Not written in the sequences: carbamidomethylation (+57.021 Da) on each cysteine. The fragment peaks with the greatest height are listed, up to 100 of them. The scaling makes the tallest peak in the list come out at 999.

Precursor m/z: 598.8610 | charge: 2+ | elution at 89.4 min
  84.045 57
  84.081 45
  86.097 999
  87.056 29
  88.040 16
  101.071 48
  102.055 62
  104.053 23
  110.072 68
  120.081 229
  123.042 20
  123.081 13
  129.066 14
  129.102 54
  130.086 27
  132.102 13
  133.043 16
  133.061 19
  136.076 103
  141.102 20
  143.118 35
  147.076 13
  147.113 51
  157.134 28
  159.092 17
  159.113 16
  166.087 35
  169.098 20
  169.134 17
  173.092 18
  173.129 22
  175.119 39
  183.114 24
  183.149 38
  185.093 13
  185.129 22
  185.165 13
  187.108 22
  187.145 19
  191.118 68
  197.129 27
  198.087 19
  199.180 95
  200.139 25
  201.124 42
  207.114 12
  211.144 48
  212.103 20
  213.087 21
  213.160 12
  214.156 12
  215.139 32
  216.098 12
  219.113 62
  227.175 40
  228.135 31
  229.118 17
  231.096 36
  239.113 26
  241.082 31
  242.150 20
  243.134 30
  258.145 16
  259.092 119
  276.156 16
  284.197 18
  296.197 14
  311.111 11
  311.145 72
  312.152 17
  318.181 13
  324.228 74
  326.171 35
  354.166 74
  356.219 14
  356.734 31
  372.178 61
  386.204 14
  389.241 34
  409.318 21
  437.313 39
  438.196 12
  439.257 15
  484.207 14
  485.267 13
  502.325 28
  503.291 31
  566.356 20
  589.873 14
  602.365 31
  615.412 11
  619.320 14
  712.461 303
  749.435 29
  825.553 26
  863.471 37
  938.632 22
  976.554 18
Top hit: EELIPLLIEK, toss-up, 50%; else EEIIPLLIEK, toss-up, 50%
These differ only by I and L, which have the same mass.
What each peak is (first sequence): y1 (147.113), y2 (276.156), y3 (389.241), y4 (502.325), y5 (615.412), y6 (712.461), y6^2+ (356.734), y7 (825.553), y8 (938.632), b2 (259.092), b3 (372.178), b4 (485.267), y1-H2O (129.102), y1-NH3 (130.086), y2-H2O (258.145), b2-H2O (241.082), b3-H2O (354.166), a1 (102.055), a2 (231.096), internal-IP-CO (183.149), internal-LI-CO (199.180), internal-IP (211.144), internal-EL-CO (215.139), internal-LI (227.175), internal-EL (243.134), internal-LIP (324.228), internal-ELI (356.219), internal-LIPL (437.313), internal-PLLIE (566.356), immonium E-H2O (84.045), immonium K-NH3 (84.081), immonium L/I (86.097)
Further peaks fit a co-eluting peptide: AFLNFVTNLR, charge 2, m/z 597.84; its peaks: y1 (175.119), b2 (219.113), y4 (503.291), y5 (602.365), y6 (749.435), y7 (863.471), y8 (976.554)

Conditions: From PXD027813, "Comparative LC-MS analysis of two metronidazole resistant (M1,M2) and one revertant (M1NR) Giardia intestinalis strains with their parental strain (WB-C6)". The biological source of the sample is Giardia lamblia ATCC 50803. Sample details: material: trophozoite cells; medium: TYI-S-33; strain: WB-C6; genotype: parental, metronidazole sensitive. Proteins were cut into peptides with trypsin. The fragmentation method was HCD, and the measurements were made on Q Exactive Plus.